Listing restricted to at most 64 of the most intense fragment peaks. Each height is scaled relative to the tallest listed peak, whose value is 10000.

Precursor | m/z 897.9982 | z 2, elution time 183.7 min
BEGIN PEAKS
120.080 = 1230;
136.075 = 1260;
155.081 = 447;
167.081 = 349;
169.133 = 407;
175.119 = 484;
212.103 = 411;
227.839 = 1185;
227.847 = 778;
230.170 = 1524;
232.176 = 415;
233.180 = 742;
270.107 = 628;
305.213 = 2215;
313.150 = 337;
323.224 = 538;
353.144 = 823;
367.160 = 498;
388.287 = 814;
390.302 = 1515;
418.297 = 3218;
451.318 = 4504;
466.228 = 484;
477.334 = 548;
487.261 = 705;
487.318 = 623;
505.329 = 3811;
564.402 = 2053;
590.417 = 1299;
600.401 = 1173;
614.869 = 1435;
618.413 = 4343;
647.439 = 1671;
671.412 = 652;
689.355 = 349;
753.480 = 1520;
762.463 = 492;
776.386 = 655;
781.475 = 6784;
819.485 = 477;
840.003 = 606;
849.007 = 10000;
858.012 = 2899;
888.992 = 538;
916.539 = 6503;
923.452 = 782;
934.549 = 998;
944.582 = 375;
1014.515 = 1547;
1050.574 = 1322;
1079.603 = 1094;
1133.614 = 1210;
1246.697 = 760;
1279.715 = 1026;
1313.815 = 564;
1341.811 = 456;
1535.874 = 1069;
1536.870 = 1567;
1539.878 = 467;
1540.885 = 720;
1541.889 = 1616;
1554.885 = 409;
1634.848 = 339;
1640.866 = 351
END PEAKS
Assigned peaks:
  451.318 y1
  564.402 y2
  1014.515 y6
  689.355 y9^2
  418.297 b1
  505.329 b2
  618.413 b3
  781.475 b4
  1050.574 b7
  647.439 y3-98
  762.463 y4-98
  819.485 y5-98
  916.539 y6-98
  1079.603 y7-98
  1279.715 y9-98
  487.318 b2-18
  600.401 b3-18
  1133.614 b8-98
  1246.697 b9-98
  390.302 a1
  477.334 a2
  590.417 a3
  753.480 a4
  849.007 prec-98^2
  888.992 prec-18^2
  155.081 internal PG
  270.107 internal PGD
  136.075 immonium Y
  305.213 whole tag
Call: [+304.2071]-LSLYPGDT[+79.9663]IK[+304.2071] (99%)
Mods: a TMTpro tag on the N-terminus, phosphorylation on T8 and a TMTpro tag on K10
Elemental formula: C67[13C]14H134N13[15N]4O25P
Monoisotopic mass: 1793.9825 Da
Share of listed intensity explained: 69%
Cleavages seen: 7 of 9
Protein: Tyrosine-protein phosphatase non-receptor type 13 (PTPN13, Q12923)
Measured neutral mass: 1793.982 Da
Order not fixed by the main ion series: P5-D7

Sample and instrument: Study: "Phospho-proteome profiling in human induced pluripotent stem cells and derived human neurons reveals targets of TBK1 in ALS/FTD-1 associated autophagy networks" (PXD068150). The specimen is from Homo sapiens. The sample: method: TMTpro 18-plex, Orbitrap HCD MS2. Cleavage enzyme: trypsin. Precursors were fragmented using HCD.